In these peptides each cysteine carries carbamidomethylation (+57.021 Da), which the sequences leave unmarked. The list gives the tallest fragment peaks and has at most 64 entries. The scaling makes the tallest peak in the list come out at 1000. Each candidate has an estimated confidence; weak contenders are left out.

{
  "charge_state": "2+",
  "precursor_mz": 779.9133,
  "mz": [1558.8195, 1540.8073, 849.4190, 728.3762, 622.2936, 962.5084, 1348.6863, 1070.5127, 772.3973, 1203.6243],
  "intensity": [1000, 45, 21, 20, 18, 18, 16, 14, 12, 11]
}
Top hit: PIGDK(hib)LNIMTAGSR, 0.40
Precursor neutral mass: 1557.812 Da
Peaks accounted for: 1558.8195 p; 849.4190 y8; 622.2936 y6; 962.5084 y9; 1348.6863 y12

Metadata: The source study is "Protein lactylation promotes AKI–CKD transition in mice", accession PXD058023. Sample: Mus musculus. Recorded for this sample: material: kidney. enzyme=trypsin. Acquisition was done on timsTOF Pro. Peaks come from MaxQuant's processed lists, in which most multiply charged fragments are given as 1+.